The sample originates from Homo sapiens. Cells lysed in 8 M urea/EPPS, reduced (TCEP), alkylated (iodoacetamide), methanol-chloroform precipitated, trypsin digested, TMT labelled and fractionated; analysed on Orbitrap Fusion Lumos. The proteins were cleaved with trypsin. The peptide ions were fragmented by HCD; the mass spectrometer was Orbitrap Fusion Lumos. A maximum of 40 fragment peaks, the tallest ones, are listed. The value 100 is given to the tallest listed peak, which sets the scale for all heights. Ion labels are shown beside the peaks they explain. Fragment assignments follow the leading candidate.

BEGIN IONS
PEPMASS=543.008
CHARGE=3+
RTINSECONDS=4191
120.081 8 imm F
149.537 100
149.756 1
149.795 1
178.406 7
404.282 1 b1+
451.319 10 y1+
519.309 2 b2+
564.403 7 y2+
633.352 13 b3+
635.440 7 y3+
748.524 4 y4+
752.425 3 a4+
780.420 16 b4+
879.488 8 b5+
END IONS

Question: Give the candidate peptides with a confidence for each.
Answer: (+304.21)-VDNFVIALK(+304.21) 99%

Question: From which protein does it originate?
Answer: Guanine nucleotide exchange factor subunit RIC1 (RIC1, Q4ADV7), residues 1104 to 1112.